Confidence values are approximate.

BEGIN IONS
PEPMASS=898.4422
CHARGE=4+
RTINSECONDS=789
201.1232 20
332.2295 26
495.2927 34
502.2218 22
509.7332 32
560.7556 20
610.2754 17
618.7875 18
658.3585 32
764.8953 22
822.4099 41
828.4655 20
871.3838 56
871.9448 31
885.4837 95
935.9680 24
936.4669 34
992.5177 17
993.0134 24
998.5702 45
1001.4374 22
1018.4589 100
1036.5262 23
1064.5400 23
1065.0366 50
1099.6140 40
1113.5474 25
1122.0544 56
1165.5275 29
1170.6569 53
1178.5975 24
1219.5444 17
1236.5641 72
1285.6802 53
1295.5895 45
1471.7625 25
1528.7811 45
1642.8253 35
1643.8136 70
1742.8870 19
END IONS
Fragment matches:
y3 +GKK: 332.2295
y4 +Y: 495.2927
y5 +Y: 658.3585
y7 +GL: 828.4655
y8 +G: 885.4837
y9 +L: 998.5702
y10 +T: 1099.6140
y11 +A: 1170.6569
y12 +D: 1285.6802
y13 +W: 1471.7625
y14 +G: 1528.7811
y14²⁺: 764.8953
y15 +N: 1642.8253
y17²⁺ +EV: 935.9680
y18²⁺ +I: 992.5177
y20²⁺ +GS: 1064.5400
b9: 871.3838
b10 +F: 1018.4589
b10²⁺: 509.7332
b11 +F: 1165.5275
b12 +A: 1236.5641
b12²⁺: 618.7875
b10-NH3: 1001.4374
b12-NH3: 1219.5444
b12-NH3²⁺: 610.2754
internal SI: 201.1232
y17²⁺ iso1: 936.4669
y18²⁺ iso1: 993.0134
y20²⁺ iso1: 1065.0366
Candidate: KDLGN(deam)GNGNFFALNGSIEVNGWDATLGGLYYGKK
ID confidence: tentative, 45%
Runners-up: KDLGNGN(deam)GNFFALNGSIEVNGWDATLGGLYYGKK, tentative, 40%; KDLGNGNGN(deam)FFALNGSIEVNGWDATLGGLYYGKK, doubtful, 5%
The fragments leave the site open.

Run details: The analysed material came from Campylobacter jejuni. Bacterial colonies isolated from retail chicken meat, screened with a chromogenic hippuricase assay for Campylobacter jejuni, were analysed by shotgun proteomics to verify species identity. Isolates with both positive and negative enzymatic results were included. Experimental condition: material: bacterial colonies isolated from retail chicken meat; medium: selective agar, microaerobic, 37 °C; extract: whole-cell lysate, in-gel trypsin digest. Protein cleavage by trypsin. For these measurements the instrument was Orbitrap Exploris 240.